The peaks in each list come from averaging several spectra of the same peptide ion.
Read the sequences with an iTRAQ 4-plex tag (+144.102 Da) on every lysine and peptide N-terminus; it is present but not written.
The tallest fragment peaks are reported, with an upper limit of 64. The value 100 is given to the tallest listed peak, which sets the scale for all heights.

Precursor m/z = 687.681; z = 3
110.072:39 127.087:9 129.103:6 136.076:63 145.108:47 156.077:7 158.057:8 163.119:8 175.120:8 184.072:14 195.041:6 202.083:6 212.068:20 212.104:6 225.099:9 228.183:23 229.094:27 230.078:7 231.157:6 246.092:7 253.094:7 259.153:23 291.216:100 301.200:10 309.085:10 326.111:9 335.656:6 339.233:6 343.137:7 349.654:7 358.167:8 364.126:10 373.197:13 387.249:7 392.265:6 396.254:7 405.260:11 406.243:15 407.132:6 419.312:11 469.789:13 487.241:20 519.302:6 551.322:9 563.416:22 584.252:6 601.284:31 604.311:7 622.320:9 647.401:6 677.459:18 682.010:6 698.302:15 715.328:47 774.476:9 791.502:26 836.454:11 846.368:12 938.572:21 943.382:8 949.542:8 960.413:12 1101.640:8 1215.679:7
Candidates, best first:
  NNNNNMNYFNNKK | 99%
Modified residues: only the fixed ones
Order not fixed by the main ion series: none
What each peak is: [(291.216, "y1"), (136.076, "imm Y"), (715.328, "b5"), (145.108, "intact tag"), (601.284, "b4"), (229.094, "internal-NN"), (791.502, "y4"), (259.153, "b1"), (563.416, "y2"), (938.572, "y5"), (487.241, "b3"), (677.459, "y3"), (698.302, "b5-NH3"), (469.789, "y5(2+)"), (373.197, "b2"), (960.413, "b7"), (846.368, "b6"), (551.322, "y6(2+)"), (774.476, "y4-NH3"), (943.382, "b7-NH3"), (1101.640, "y6"), (396.254, "y4(2+)"), (246.092, "internal-NM"), (1215.679, "y7"), (343.137, "internal-NNN"), (387.249, "internal-NK"), (339.233, "y3(2+)"), (231.157, "a1"), (682.010, "p-NH3(3+)")]

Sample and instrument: Sample organism: Plasmodium falciparum. The fragments were produced by HCD.